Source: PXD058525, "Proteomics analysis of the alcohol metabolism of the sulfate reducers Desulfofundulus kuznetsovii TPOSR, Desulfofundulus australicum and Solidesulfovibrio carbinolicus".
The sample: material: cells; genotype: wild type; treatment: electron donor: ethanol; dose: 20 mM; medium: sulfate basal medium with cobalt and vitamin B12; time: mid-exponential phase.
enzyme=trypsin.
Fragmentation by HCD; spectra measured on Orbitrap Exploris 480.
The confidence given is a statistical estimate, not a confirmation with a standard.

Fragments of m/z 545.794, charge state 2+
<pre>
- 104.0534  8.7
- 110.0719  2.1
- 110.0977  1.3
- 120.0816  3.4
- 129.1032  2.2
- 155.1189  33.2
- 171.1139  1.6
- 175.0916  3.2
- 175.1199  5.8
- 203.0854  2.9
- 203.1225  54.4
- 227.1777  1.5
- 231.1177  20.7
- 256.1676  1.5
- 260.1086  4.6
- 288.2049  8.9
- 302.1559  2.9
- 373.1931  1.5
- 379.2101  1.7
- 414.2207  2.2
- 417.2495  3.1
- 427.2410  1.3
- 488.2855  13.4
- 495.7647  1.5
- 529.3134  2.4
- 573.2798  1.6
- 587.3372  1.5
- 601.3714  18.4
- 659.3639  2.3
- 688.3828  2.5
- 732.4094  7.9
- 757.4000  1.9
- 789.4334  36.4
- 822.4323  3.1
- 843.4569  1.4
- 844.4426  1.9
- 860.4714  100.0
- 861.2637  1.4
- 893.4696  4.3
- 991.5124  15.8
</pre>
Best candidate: VMAGMLAELR [very high]
PTMs: none; Molecular formula: C46H83N13O13S2; Backbone bonds with an ion: 9 of 9; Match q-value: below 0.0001; Source protein: Argininosuccinate lyase (argH, A0A4V0YQY8); Observed mass: 1089.573 Da; Residues whose order the peaks leave open: none
Assigned peaks: y8 (860.4714) | a2 (203.1225) | y7 (789.4334) | b2 (231.1177) | y5 (601.3714) | y9 (991.5124) | y4 (488.2855) | y2 (288.2049) | immonium M (104.0534) | y6 (732.4094) | y1 (175.1199) | int MAG (260.1086) | int MA-CO (175.0916) | y3 (417.2495) | int MA (203.0854) | b3 (302.1559) | int AGML (373.1931)